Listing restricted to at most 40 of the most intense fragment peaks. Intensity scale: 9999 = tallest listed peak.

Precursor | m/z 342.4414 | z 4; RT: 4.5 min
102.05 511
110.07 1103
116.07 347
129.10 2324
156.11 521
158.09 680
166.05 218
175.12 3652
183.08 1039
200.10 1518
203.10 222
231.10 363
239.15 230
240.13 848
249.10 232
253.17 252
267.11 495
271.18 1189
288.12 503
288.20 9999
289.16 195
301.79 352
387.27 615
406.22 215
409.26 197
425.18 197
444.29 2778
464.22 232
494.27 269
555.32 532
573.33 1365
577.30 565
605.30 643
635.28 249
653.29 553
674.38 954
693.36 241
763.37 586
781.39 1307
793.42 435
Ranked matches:
1) AQKVEHTEGVLR, probability 0.99
Calculated mass: 1365.7365 Da
Error: +0.0 ppm
Backbone bonds with an ion: 8 of 11
Order taken from the database: A1-Q2, K3-E5
Matched peaks:
102.05 511 (immonium E)
110.07 1103 (immonium H)
116.07 347 (n/a)
129.10 2324 (n/a)
156.11 521 (n/a)
158.09 680 (y(1)-NH3)
166.05 218 (n/a)
175.12 3652 (y(1))
183.08 1039 (b(2)-NH3)
200.10 1518 (b(2))
203.10 222 (internal TE-CO)
231.10 363 (internal TE)
239.15 230 (n/a)
240.13 848 (n/a)
249.10 232 (internal EH-H2O)
253.17 252 (n/a)
267.11 495 (internal EH)
271.18 1189 (y(2)-NH3)
288.12 503 (internal TEG)
288.20 9999 (y(2))
289.16 195 (n/a)
301.79 352 (n/a)
387.27 615 (y(3))
406.22 215 (y(7) 2+)
409.26 197 (b(4)-H2O)
425.18 197 (internal HTEG)
444.29 2778 (y(4))
464.22 232 (n/a)
494.27 269 (internal KVEH)
555.32 532 (y(5)-H2O)
573.33 1365 (y(5))
577.30 565 (n/a)
605.30 643 (n/a)
635.28 249 (n/a)
653.29 553 (n/a)
674.38 954 (y(6))
693.36 241 (b(6))
763.37 586 (n/a)
781.39 1307 (n/a)
793.42 435 (y(7)-H2O)

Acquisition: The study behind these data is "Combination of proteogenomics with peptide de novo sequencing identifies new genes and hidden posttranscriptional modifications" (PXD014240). Source species: Sordaria macrospora. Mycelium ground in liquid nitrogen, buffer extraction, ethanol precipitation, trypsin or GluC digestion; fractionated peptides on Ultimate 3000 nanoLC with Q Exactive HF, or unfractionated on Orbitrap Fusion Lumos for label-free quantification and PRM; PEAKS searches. Proteins were subjected to digestion with trypsin.